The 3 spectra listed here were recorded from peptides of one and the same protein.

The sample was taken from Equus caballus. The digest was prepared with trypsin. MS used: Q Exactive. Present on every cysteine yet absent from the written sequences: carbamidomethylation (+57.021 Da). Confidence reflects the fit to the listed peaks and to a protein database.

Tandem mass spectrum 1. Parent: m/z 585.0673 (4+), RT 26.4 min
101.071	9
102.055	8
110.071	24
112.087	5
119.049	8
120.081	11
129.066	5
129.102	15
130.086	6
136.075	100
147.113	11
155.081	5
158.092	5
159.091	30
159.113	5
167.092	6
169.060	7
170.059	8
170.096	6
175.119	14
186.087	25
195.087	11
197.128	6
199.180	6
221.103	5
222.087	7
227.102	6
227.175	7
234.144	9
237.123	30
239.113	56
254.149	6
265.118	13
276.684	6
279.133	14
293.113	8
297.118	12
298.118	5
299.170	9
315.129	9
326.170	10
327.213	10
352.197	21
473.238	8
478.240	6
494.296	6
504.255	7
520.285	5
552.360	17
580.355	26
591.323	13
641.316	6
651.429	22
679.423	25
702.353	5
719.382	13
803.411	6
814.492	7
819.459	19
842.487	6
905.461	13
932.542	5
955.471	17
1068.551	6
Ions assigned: y1 at 147.113; y4 at 504.255; y5 at 641.316; y8 at 955.471; y8++ at 478.240; y9 at 1068.551; y10++ at 591.323; b3 at 327.213; b6 at 580.355; b7 at 679.423; b8 at 842.487; y1-H2O at 129.102; y1-NH3 at 130.086; a6 at 552.360; a7 at 651.429; a8 at 814.492; PGV internal at 254.149; EGQ-H2O internal at 297.118; GQL internal at 299.170; EGQ internal at 315.129; Q immonium at 101.071; E immonium at 102.055; H immonium at 110.071; R-NH3 immonium at 112.087; Y immonium at 136.075
ID: GLRPGVVYEGQLISVQHYGHK [confident, 99%]
Probable second peptide in the scan: THIPEVFLSK (2+), giving y2 at 234.144; b2 at 239.113; b3 at 352.197; y4 at 494.296; y7 at 819.459; y8 at 932.542

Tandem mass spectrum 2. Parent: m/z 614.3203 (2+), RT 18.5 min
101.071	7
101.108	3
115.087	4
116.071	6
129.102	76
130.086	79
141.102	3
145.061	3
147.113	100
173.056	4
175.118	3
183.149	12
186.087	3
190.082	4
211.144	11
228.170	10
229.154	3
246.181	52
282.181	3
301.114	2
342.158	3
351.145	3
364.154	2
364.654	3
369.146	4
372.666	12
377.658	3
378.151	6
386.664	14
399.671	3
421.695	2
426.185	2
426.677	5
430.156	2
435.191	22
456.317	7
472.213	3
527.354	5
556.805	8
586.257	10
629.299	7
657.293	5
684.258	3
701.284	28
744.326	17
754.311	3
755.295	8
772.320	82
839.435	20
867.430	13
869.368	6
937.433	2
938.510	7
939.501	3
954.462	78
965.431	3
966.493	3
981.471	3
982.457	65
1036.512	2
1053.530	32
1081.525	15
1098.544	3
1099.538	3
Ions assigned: y1 at 147.113; y2 at 246.181; y4 at 456.317; y5 at 527.354; y10++ at 556.805; b2 at 173.056; b3 at 301.114; b4 at 430.156; b5 at 586.257; b6 at 701.284; b6++ at 351.145; b7 at 772.320; b7++ at 386.664; b8 at 869.368; b8++ at 435.191; b9 at 982.457; b10 at 1081.525; y1-H2O at 129.102; y1-NH3 at 130.086; y2-H2O at 228.170; y2-NH3 at 229.154; b6-NH3 at 684.258; b7-H2O at 754.311; b7-NH3 at 755.295; b7-H2O++ at 377.658; b7-NH3++ at 378.151; b8-H2O++ at 426.185; b8-NH3++ at 426.677; b9-NH3 at 965.431; a2 at 145.061; a7 at 744.326; a9 at 954.462; a10 at 1053.530; PI-CO internal at 183.149; GQ internal at 186.087; PI internal at 211.144; API internal at 282.181; ERDA internal at 472.213; Q immonium at 101.071; K immonium at 101.108
ID: DGQERDAPIVK [confident, 99%]

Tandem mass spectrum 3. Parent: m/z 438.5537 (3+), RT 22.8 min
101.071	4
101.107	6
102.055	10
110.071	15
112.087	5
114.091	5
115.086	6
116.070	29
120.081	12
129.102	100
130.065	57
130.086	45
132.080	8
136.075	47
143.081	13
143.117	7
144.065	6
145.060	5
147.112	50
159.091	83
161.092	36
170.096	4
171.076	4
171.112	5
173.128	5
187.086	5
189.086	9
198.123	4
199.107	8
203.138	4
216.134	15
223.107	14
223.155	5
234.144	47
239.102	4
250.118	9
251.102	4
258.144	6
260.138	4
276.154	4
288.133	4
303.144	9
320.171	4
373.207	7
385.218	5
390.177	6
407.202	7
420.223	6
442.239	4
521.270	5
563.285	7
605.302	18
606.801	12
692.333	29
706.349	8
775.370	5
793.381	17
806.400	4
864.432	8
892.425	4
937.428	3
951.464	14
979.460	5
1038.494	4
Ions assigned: y1 at 147.112; y2 at 234.144; y3 at 420.223; y4 at 521.270; y7 at 806.400; y9++ at 563.285; y10++ at 606.801; b2 at 189.086; b7 at 793.381; y1-H2O at 129.102; y1-NH3 at 130.086; y2-H2O at 216.134; b2-H2O at 171.076; b7-H2O at 775.370; a2 at 161.092; IG-CO internal at 143.117; IG internal at 171.112; SY-CO internal at 223.107; SY internal at 251.102; TW-CO internal at 260.138; TW internal at 288.133; YR internal at 320.171; SYR internal at 407.202; RIGD internal at 442.239; K immonium at 101.107; R-NH3 immonium at 112.087; Y immonium at 136.075; W immonium at 159.091
ID: TSYRIGDTWSK [confident, 99%]

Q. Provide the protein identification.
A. Fibronectin (FN1, Q28377).